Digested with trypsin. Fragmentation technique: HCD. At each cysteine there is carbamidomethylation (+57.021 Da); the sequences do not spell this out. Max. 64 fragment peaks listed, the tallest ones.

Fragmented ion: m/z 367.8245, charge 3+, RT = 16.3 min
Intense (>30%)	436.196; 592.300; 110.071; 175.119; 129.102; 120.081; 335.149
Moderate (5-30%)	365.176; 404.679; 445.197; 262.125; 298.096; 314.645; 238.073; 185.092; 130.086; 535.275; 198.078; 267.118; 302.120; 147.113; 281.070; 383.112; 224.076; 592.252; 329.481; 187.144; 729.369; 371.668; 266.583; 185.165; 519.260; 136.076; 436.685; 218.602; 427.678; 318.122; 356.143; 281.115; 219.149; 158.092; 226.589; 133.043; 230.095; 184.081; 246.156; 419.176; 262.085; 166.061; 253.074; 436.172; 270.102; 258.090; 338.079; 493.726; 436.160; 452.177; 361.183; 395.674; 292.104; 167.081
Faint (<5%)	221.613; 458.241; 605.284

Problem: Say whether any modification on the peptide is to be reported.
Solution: The answer is no.

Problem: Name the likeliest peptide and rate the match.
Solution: {"DPCHGVTCR": 0.99}

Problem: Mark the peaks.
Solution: immonium H at 110.071, immonium C(cam) at 133.043, y1-NH3 at 158.092, y1 at 175.119, a2 at 185.092, y3^2+ at 218.602, y2-NH3 at 318.122, y8^3+ at 329.481, y2 at 335.149, y6^2+ at 365.176, y3 at 436.196